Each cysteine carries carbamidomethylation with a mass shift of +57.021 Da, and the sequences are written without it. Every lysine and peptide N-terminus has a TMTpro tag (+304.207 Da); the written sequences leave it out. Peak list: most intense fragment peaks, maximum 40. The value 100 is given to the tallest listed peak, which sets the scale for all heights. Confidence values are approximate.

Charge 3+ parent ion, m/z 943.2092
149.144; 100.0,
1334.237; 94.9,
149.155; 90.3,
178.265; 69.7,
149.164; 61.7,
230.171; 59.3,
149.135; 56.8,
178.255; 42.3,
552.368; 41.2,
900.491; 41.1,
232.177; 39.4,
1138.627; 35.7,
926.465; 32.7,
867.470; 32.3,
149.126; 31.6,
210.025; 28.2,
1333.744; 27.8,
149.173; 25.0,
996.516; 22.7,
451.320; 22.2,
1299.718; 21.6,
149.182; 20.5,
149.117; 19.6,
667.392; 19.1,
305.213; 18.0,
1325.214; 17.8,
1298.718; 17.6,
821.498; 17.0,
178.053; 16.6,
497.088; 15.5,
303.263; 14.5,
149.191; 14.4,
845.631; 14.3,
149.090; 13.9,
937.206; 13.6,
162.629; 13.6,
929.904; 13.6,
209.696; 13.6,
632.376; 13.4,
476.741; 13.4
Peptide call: EKTETTKTEAEDTK - 90%
Mods: only the fixed ones
Chemical formula: C97[13C]28H211N21[15N]8O42
Theoretical neutral mass: 2826.5969 Da
Precursor error: +3.1 ppm
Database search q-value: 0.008
From protein: Neurofilament heavy polypeptide (Nefh, P19246)
Position in protein: 983-996
Taxon: Mus musculus
Neutral mass: 2826.606 Da
Identified fragments:
ion	m/z
y2	552.37
b12++	1138.63
y5	867.47
y6	996.52
y1	451.32
y3	667.39
tag ion	305.21
prec-H2O+++	937.21

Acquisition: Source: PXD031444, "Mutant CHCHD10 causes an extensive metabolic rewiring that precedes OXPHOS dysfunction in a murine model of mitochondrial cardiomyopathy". Taxonomy: Mus musculus. Recorded for this sample: material: heart. Peptides were generated by digestion with trypsin. The instrument in this experiment was Orbitrap Fusion Lumos; ions were fragmented by HCD.